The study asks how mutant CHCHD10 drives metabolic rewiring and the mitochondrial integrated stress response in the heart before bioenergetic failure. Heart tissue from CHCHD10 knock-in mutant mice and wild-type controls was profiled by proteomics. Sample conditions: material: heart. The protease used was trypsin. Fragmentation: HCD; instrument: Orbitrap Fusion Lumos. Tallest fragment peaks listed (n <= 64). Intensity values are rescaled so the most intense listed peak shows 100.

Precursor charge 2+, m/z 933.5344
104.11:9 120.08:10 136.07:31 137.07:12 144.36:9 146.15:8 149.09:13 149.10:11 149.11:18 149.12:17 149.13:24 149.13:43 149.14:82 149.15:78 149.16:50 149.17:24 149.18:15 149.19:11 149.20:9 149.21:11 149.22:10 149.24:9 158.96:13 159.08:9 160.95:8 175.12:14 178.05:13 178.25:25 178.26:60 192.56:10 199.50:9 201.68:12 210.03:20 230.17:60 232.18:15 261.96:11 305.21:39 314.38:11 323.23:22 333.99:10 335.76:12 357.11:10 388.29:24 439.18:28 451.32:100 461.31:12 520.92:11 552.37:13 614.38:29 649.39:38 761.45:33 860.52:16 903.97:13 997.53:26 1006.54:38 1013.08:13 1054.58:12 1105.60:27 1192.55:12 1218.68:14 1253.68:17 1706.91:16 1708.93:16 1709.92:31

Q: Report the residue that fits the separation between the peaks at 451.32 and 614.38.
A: Gap: 163.06 | Match: tyrosine (Y) | Residue mass: 163.06

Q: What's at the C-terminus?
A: It is lysine (K).

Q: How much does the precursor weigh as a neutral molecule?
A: 1865.054 Da, obtained as 2 × (m/z − 1.00728).

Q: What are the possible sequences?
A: TK(+304.21)DIEDVFYK(+304.21)
Chance of being right: 0.99

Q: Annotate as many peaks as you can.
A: 120.08 immonium F; 305.21 tag ion; 451.32 y1; 614.38 y2; 649.39 b3; 761.45 y3; 860.52 y4; 1006.54 b6; 1105.60 b7

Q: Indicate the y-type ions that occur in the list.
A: y1, y2, y3 and y4.

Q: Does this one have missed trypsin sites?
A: 1 skipped, after K2.